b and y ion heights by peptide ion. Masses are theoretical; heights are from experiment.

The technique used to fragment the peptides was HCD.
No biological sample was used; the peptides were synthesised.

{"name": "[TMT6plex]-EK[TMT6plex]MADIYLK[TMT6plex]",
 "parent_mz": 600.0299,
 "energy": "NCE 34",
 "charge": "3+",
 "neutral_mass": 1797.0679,
 "m_z": [517.291, 376.276, 652.423, 765.507, 489.360, 573.833, 655.365, 1033.575, 424.259, 459.778, 359.213, 880.534, 358.739, 711.907, 951.571, 1146.659, 1309.723, 720.438, 1082.612, 716.471, 847.511, 918.548, 1422.807],
 "h": [100, 25, 21, 21, 18, 18, 16, 16, 7, 7, 6, 6, 5, 5, 5, 5, 5, 4, 4, 2, 2, 1, 1],
 "assignment": ["b5++", "y1+", "y3+", "y4+", "y2+", "b6++", "b7++", "b5+", "b3++", "b4++", "b1+", "y5+", "b2++", "b8++", "y6+", "b6+", "b7+", "y8++", "y7+", "b2+", "b3+", "b4+", "b8+"]}

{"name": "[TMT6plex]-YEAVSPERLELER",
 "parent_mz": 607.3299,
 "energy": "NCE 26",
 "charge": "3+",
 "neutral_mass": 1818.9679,
 "m_z": [823.435, 175.119, 702.372, 649.857, 408.240, 593.313, 692.382, 522.276, 417.246, 779.414, 581.309, 659.372, 714.378, 758.914, 1005.509, 564.804, 521.288, 637.851],
 "h": [100, 44, 29, 20, 19, 19, 15, 12, 11, 11, 9, 9, 9, 9, 6, 5, 4, 4],
 "assignment": ["b12++", "y1+", "b10++", "y11++", "y6++", "b3+", "b4+", "b2+", "y3+", "b5+", "b8++", "y5+", "y12++", "b11++", "b7+", "y9++", "y8++", "b9++"]}

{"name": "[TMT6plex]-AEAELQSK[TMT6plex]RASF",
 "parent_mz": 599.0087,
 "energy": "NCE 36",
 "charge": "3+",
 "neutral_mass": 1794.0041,
 "m_z": [630.330, 583.348, 501.287, 430.250, 743.414, 747.909, 683.388, 658.385, 301.207, 166.086, 253.118, 871.472, 480.257, 924.546, 1052.605, 419.261, 462.777, 526.806, 1165.689, 647.869, 837.514, 958.504, 1294.732],
 "h": [100, 49, 34, 25, 25, 25, 24, 19, 14, 12, 8, 8, 5, 5, 5, 3, 3, 3, 3, 2, 2, 2, 2],
 "assignment": ["b4+", "y8++", "b3+", "b2+", "b5+", "y11++", "y10++", "b8++", "b1+", "y1+", "y2+", "b6+", "y4+", "y6+", "y7+", "y5++", "y6++", "y7++", "y8+", "y9++", "y5+", "b7+", "y9+"]}

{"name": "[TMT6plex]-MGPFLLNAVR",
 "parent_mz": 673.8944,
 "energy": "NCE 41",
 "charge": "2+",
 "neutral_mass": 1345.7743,
 "m_z": [175.119, 775.437, 662.353, 361.211, 986.578, 418.232, 888.521, 1002.564, 929.557, 572.352, 345.224, 685.436, 459.267, 274.187, 1073.602, 832.504, 515.285],
 "h": [100, 99, 97, 49, 44, 40, 24, 22, 19, 15, 13, 12, 11, 10, 8, 7, 4],
 "assignment": ["y1+", "b5+", "b4+", "b1+", "y9+", "b2+", "b6+", "b7+", "y8+", "y5+", "y3+", "y6+", "y4+", "y2+", "b8+", "y7+", "b3+"]}

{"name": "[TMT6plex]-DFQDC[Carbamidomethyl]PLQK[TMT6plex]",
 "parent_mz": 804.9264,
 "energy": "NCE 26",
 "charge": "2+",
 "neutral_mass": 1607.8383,
 "m_z": [735.351, 874.502, 714.471, 376.276, 895.382, 345.197, 504.334, 1264.656, 620.324, 989.529, 1233.577, 492.266, 1105.519, 1117.587, 617.418, 992.435],
 "h": [100, 86, 41, 32, 30, 28, 20, 20, 17, 17, 17, 13, 12, 12, 4, 4],
 "assignment": ["b4+", "y5+", "y4+", "y1+", "b5+", "b1+", "y2+", "y8+", "b3+", "y6+", "b8+", "b2+", "b7+", "y7+", "y3+", "b6+"]}

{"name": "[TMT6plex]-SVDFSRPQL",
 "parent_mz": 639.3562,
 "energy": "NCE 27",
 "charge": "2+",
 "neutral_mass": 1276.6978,
 "m_z": [531.298, 747.415, 461.253, 357.213, 573.809, 317.202, 416.271, 961.510, 678.366, 862.442, 600.346, 765.398, 260.160, 509.780],
 "h": [100, 64, 62, 46, 21, 15, 10, 7, 6, 6, 5, 4, 2, 2],
 "assignment": ["b3+", "y6+", "b6++", "y3+", "b8++", "b1+", "b2+", "y8+", "b4+", "y7+", "y5+", "b5+", "y2+", "b7++"]}

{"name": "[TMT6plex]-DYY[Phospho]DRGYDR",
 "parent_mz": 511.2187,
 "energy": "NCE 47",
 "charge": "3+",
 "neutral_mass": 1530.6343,
 "m_z": [175.119, 345.197, 510.231, 508.260, 333.670, 290.146, 453.209, 594.229, 751.290, 866.317, 511.713, 391.183, 512.698, 679.269],
 "h": [100, 74, 51, 38, 19, 14, 12, 8, 8, 8, 5, 4, 3, 2],
 "assignment": ["y1+", "b1+", "y4+", "b2+", "y5++", "y2+", "y3+", "y8++", "b3+", "b4+", "b5++", "y6++", "y7++", "b8++"]}

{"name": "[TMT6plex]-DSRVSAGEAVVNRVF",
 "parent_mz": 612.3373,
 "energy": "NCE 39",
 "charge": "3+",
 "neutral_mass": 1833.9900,
 "m_z": [551.788, 601.322, 516.270, 745.907, 345.197, 634.367, 804.473, 294.669, 707.878, 650.857, 733.436, 990.537, 166.086, 535.299, 1148.606, 451.748, 421.256, 432.229, 933.515, 1061.574, 1102.569, 387.719, 1247.674, 265.155, 344.203, 1031.532, 423.238],
 "h": [100, 99, 67, 67, 63, 42, 34, 33, 32, 30, 28, 25, 18, 18, 13, 10, 8, 8, 8, 8, 8, 7, 7, 6, 6, 5, 4],
 "assignment": ["b9++", "b10++", "b8++", "y14++", "b1+", "y5+", "y7+", "b3++", "b12++", "b11++", "y6+", "y9+", "y1+", "y4+", "y11+", "b7++", "y3+", "b2+", "y8+", "y10+", "b9+", "b5++", "y12+", "y2+", "b4++", "b8+", "b6++"]}

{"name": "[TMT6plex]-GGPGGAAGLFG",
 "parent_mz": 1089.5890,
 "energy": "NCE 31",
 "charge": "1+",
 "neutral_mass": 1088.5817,
 "m_z": [626.346, 754.405, 697.383, 344.213, 555.309, 867.489, 287.192, 498.287, 441.266, 746.383, 1014.557, 223.108, 803.405],
 "h": [100, 76, 72, 68, 53, 51, 36, 31, 8, 7, 6, 5, 5],
 "assignment": ["b6+", "b8+", "b7+", "b2+", "b5+", "b9+", "b1+", "b4+", "b3+", "y9+", "b10+", "y2+", "y10+"]}

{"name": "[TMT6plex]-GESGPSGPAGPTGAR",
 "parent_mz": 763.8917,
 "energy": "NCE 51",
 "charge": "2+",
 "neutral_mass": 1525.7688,
 "m_z": [560.288, 175.119, 416.234, 801.394, 287.192, 503.266, 744.373, 484.251, 726.389, 303.178, 558.299, 501.278, 246.156, 870.443, 969.484, 629.337, 657.341, 1024.517, 967.496, 1026.505, 898.447, 1111.549],
 "h": [100, 97, 80, 76, 58, 50, 33, 23, 21, 17, 16, 12, 8, 8, 8, 7, 7, 7, 6, 6, 5, 5],
 "assignment": ["b4+", "y1+", "b2+", "b7+", "b1+", "b3+", "b6+", "y11++", "y8+", "y3+", "y6+", "y5+", "y2+", "y10+", "b9+", "y7+", "b5+", "y12+", "y11+", "b10+", "b8+", "y13+"]}

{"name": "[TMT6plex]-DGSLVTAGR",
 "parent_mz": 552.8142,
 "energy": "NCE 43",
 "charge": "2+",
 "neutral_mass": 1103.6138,
 "m_z": [345.197, 760.431, 602.335, 175.119, 489.251, 701.403, 303.178, 404.225, 232.140, 802.451, 503.294, 402.219, 616.378, 703.410, 873.488],
 "h": [100, 70, 48, 41, 20, 19, 9, 9, 8, 7, 6, 5, 3, 2, 2],
 "assignment": ["b1+", "y8+", "b4+", "y1+", "b3+", "b5+", "y3+", "y4+", "y2+", "b6+", "y5+", "b2+", "y6+", "y7+", "b7+"]}